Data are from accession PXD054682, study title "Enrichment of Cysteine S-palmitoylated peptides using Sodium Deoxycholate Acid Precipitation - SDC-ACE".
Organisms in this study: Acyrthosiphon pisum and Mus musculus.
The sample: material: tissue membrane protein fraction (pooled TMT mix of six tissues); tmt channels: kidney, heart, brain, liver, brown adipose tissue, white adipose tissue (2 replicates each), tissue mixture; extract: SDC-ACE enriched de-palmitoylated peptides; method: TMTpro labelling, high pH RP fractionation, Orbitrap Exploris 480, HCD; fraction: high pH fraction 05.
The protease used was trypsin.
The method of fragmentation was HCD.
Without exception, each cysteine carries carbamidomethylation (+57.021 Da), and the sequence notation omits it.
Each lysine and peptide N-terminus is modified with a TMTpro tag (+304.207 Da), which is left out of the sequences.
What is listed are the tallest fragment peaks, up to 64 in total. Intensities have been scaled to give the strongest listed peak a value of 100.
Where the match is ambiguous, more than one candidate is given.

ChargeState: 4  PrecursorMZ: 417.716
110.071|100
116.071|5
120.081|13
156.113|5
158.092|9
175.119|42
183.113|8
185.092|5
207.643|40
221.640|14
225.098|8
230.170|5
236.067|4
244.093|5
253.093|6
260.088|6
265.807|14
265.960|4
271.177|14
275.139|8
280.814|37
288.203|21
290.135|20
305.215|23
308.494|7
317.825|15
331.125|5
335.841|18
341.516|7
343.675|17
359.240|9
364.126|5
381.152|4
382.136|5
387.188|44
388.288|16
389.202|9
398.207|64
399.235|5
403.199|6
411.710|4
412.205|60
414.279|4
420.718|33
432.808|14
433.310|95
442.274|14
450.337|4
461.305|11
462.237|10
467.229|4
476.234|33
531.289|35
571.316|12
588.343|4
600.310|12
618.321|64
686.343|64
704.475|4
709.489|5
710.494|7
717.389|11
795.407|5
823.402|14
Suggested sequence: HEDHQVSDGALR (almost certain)
Monoisotopic mass: 1666.8348 Da | Matched intensity: 56% | Cleavages seen: 10 of 11 | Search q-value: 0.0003 | Protein's organism: Mus musculus | Neutral mass: 1666.835 Da | Order not shown by the fragments: D8-G9
Identified fragments: 110.071 = immonium H, 158.092 = y1-NH3, 175.119 = y1, 221.640 = b1 2+, 225.098 = internal-DH-CO, 244.093 = internal-DGA, 253.093 = internal-DH, 260.088 = internal-SDG, 271.177 = y2-NH3, 275.139 = b4 3+, 288.203 = y2, 305.215 = cleaved tag, 317.825 = b5 3+, 331.125 = internal-SDGA, 343.675 = b3 2+, 359.240 = y3, 364.126 = internal-EDH-H2O, 381.152 = internal-DHQ, 382.136 = internal-EDH, 399.235 = y4-NH3, 403.199 = b4-H2O 2+, 412.205 = b4 2+, 414.279 = a1, 442.274 = b1, 467.229 = b5-H2O 2+, 476.234 = b5 2+, 531.289 = y5, 571.316 = b2, 600.310 = y6-H2O, 618.321 = y6, 686.343 = b3, 717.389 = y7, 795.407 = a4, 823.402 = b4